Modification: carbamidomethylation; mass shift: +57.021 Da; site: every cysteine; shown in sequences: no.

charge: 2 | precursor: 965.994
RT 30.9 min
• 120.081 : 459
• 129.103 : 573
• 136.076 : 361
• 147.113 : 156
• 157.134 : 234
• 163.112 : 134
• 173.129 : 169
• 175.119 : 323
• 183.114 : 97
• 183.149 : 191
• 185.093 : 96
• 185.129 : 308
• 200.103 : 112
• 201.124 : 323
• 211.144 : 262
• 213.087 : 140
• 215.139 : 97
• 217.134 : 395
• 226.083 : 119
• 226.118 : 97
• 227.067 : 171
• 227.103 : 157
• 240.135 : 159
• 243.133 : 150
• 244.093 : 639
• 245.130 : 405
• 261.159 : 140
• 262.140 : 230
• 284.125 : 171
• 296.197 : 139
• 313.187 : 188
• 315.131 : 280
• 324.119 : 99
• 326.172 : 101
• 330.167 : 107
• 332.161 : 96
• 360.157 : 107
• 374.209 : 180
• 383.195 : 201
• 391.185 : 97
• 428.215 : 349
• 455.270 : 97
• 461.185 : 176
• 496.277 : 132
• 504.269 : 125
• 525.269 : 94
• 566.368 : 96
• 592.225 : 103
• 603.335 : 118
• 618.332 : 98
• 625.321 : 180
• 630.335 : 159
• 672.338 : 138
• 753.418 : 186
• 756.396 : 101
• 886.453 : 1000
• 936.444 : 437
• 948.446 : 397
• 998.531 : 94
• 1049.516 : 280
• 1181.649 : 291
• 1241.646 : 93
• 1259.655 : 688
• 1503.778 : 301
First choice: LAQDPFPLYPGEVLEKD
P(correct): 99%
Lower-ranked matches: none
Formula: C90H135N19O28
Matched intensity: 47%
Protein: Major vault protein (MVP, Q14764)
Organism: Homo sapiens
Precursor neutral mass: 1929.973 Da
Specificity: one end was not made by the enzyme
Order not fixed by the main ion series: L1-A2, P7-L8, P10-E12, K16-D17
Ions assigned:
- Imm-F, 120.081
- Imm-Y, 136.076
- a2, 157.134
- b2, 185.129
- y2, 262.140
- PGE internal, 284.125
- b3, 313.187
- AQD internal, 315.131
- DPF internal, 360.157
- PLY internal, 374.209
- PGEV internal, 383.195
- y3, 391.185
- b4, 428.215
- PFPL internal, 455.270
- PGEVL internal, 496.277
- y4, 504.269
- b5, 525.269
- y5, 603.335
- PFPLY internal, 618.332
- PGEVLE internal, 625.321
- y11^2, 630.335
- b6, 672.338
- y8, 886.453
- y9, 1049.516
- y11-H2O, 1241.646
- y11, 1259.655
- y13, 1503.778

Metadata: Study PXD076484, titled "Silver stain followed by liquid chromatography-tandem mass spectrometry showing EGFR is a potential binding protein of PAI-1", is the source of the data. Species of origin: Homo sapiens. Experimental condition: strain: Panc-1; material: pancreatic ductal adenocarcinoma cells; treatment: pull-down with bait Flag-PAI-1; extract: anti-Flag immunoprecipitate. enzyme=trypsin. Instrument = Q Exactive Plus; fragmentation = HCD.